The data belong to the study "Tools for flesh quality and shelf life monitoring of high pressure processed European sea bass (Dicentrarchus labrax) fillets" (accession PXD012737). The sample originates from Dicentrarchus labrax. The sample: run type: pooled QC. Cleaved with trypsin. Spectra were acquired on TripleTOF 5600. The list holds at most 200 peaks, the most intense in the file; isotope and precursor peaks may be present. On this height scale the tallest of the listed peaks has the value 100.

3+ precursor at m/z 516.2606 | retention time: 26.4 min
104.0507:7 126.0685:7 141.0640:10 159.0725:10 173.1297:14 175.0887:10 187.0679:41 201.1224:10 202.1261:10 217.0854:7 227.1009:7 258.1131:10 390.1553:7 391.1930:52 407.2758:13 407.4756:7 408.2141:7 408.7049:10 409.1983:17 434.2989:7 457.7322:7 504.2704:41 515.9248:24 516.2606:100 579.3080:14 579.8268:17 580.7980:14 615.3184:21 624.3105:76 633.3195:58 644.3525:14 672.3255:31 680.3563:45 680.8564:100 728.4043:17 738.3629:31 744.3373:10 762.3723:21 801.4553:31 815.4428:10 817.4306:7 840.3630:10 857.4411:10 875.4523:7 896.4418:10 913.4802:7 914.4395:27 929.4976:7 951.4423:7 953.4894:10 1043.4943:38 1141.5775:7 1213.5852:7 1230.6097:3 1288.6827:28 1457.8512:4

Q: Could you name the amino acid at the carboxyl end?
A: Arginine (R).

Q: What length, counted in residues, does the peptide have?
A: The peptide is 13 residues long.

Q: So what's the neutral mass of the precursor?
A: Mass (neutral) 1545.760 Da, computed as (m/z − 1.00728) × 3.

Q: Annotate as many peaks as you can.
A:
y3 +SER 391.1930
y4 +I 504.2704
y5 +E 633.3195
y6 +E 762.3723
y7 +L 875.4523
y9²⁺ +RE 580.7980
y10²⁺ +S 624.3105
y11²⁺ +L 680.8564
y12²⁺ +D 738.3629
b2 +AD 187.0679
b6 672.3255
b8 +LE 914.4395
b8²⁺ 457.7322
b9 +E 1043.4943
y5-H2O 615.3184
y6-H2O 744.3373
y7-H2O 857.4411
y10-NH3 1230.6097
b8-H2O 896.4418
precursor³⁺ 516.2606
LS-CO internal 173.1297
LS internal 201.1224

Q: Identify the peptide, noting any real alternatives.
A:
#1 ADLSRELEEISER | 0.99

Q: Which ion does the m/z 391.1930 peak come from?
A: Ion: y3. m/z: 391.1930. Corresponds to the last 3 residues (SER), charge 1+.

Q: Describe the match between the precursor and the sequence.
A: Calculated m/z 516.2618 implies an error of -2.3 ppm.

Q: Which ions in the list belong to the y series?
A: y3, y4, y5, y6, y7, y9, y10, y11 and y12.